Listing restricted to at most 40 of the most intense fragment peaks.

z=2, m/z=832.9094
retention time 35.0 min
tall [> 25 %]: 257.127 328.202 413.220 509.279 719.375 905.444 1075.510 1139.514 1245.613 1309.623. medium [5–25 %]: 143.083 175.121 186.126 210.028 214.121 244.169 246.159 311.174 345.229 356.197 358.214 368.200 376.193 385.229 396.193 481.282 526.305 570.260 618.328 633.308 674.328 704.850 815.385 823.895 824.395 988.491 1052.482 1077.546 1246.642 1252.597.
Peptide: AANVGISM(+15.99)GETGTDVAR (confidence 0.99)
Molecular formula: C66H113N21O27S | Calculated mass: 1663.7835 Da | Precursor mass error: +12.4 ppm | Matched intensity: 77% | Backbone bonds with an ion: 12 of 16 | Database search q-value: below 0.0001 | Neutral mass: 1663.804 Da | Order taken from the database: G9-E10, G12-D14
Peak assignments: 175.121 [y_1 +R]; 246.159 [y_2 +A]; 345.229 [y_3 +V]; 618.328 [y_6 +GTD]; 719.375 [y_7 +T]; 905.444 [y_9 +GE]; 1052.482 [y_10 +M(+15.99)]; 1139.514 [y_11 +S]; 570.260 [y_11(2+)]; 1252.597 [y_12 +I]; 1309.623 [y_13 +G]; 704.850 [y_14(2+) +V]; 143.083 [b_2 +AA]; 257.127 [b_3 +N]; 356.197 [b_4 +V]; 413.220 [b_5 +G]; 526.305 [b_6 +I]; 328.202 [y_3-NH3]; 1075.510 [y_11-CH4SO]; 396.193 [b_5-NH3]; 509.279 [b_6-NH3]; 824.395 [precursor-NH3(2+)]; 186.126 [int. NV-CO]; 214.121 [int. NV]

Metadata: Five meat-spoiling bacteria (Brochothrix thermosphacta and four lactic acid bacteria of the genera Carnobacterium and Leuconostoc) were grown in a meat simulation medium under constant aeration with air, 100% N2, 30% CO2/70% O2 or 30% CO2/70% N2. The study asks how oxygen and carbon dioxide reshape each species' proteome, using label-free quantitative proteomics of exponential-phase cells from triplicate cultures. Conditions of this sample: material: bacterial cells; medium: meat simulation medium; time: exponential growth phase. Protein cleavage by trypsin. Tandem mass spectra were obtained on Q Exactive HF-X by means of HCD fragmentation.